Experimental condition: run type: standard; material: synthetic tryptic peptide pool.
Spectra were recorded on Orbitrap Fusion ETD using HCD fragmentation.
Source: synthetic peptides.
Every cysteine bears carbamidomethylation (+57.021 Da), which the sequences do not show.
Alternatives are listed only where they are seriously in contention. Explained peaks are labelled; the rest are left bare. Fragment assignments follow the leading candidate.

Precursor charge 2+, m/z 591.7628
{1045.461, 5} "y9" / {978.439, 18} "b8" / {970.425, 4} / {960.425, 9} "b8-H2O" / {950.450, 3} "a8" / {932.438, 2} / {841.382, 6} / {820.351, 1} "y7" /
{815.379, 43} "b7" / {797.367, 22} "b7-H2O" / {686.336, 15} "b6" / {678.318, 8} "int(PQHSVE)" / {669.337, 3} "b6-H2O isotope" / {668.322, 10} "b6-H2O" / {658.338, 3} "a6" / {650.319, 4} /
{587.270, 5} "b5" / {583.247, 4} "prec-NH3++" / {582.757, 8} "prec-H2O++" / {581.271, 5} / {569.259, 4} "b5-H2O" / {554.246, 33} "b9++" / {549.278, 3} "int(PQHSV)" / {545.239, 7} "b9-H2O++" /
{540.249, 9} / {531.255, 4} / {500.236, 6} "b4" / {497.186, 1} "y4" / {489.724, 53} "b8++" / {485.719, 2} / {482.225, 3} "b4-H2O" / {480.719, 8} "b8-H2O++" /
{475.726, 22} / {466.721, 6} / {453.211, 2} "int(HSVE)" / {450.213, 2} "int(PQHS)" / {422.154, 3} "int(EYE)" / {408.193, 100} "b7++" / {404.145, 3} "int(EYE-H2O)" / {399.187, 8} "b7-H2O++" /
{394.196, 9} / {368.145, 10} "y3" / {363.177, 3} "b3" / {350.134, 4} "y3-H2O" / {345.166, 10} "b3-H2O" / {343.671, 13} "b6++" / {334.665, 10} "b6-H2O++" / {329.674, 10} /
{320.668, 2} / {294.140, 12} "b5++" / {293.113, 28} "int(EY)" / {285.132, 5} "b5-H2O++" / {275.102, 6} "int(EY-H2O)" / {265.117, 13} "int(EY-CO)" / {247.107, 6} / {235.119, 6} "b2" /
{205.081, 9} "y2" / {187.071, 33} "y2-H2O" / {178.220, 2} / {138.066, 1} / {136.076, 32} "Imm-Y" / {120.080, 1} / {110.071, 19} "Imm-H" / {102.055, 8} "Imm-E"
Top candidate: HPQHSVEYEG
Estimated probability: 0.99
Mods: none | Theoretical neutral mass: 1181.5102 Da | Error: +0.8 ppm | Matched intensity: 87% | Cleavages seen: 9 of 9 | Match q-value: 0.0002 | Observed mass: 1181.511 Da | Order taken from the database: none